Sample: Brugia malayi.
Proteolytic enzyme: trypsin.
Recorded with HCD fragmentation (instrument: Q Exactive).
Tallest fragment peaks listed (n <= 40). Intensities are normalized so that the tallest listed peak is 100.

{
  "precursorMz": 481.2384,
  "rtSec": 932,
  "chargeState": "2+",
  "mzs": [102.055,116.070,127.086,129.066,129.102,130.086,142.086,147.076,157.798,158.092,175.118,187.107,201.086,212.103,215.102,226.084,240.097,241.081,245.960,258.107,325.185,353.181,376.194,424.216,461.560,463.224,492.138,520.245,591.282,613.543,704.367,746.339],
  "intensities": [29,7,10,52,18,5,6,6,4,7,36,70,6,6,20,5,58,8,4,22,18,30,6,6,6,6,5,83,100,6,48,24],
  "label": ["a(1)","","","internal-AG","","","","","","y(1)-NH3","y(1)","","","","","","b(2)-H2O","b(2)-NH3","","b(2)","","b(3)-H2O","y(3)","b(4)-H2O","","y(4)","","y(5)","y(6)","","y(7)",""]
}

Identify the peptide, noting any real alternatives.
EQIAGSSNR [very high, 99%]

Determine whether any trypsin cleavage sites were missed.
None were missed.

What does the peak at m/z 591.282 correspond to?
Ion y(6) is the peak at m/z 591.282: the last 6 residues (AGSSNR), charge 1+.